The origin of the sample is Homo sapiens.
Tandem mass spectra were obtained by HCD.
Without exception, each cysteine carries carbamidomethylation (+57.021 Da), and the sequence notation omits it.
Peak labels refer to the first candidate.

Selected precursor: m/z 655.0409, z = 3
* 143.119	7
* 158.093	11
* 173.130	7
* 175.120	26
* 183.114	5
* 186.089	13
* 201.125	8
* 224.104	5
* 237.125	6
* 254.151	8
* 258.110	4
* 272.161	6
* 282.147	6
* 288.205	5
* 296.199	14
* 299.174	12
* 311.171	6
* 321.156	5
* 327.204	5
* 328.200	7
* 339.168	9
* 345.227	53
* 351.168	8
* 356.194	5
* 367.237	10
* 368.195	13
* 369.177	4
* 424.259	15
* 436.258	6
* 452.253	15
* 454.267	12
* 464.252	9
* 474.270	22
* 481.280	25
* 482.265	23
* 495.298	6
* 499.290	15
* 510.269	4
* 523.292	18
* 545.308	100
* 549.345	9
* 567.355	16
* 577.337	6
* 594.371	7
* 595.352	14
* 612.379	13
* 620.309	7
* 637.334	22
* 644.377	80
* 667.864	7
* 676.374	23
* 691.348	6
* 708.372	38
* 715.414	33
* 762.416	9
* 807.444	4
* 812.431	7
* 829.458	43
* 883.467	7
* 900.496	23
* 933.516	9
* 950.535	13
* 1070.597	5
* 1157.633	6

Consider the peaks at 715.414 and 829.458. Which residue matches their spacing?
The observed gap, 114.044, agrees with the residue mass of asparagine (N), 114.043.

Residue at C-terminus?
That is arginine (R).

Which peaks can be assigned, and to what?
m/z 175.120: y1 +R
m/z 288.205: y2 +I
m/z 345.227: y3 +G
m/z 474.270: y4 +E
m/z 545.308: y5 +A
m/z 644.377: y6 +V
m/z 715.414: y7 +A
m/z 829.458: y8 +N
m/z 900.496: y9 +A
m/z 1070.597: y11 +GL
m/z 1157.633: y12 +S
m/z 676.374: y14²⁺ +PP
m/z 201.125: b2 +IS
m/z 499.290: b5 +LAN
m/z 612.379: b6 +L
m/z 950.535: b10
m/z 158.093: y1-NH3
m/z 328.200: y3-NH3
m/z 812.431: y8-NH3
m/z 883.467: y9-NH3
m/z 667.864: y14-NH3²⁺
m/z 183.114: b2-H2O
m/z 296.199: b3-H2O
m/z 367.237: b4-H2O
m/z 481.280: b5-H2O
m/z 482.265: b5-NH3
m/z 594.371: b6-H2O
m/z 595.352: b6-NH3
m/z 933.516: b10-NH3
m/z 173.130: a2
m/z 186.089: int. AN
m/z 254.151: int. SLA-H2O
m/z 258.110: int. AEG
m/z 272.161: int. SLA
m/z 282.147: int. PPS
m/z 299.174: int. LAN
m/z 339.168: int. PPSG
m/z 356.194: int. GLAN
m/z 452.253: int. PPSGL
m/z 523.292: int. PPSGLA

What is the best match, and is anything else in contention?
ISLANLPPSGLANAVAEGIR
Conf.: 99%
Close rivals: n/a

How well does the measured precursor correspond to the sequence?
Compared with the calculated m/z (655.0372), the error amounts to +5.6 ppm.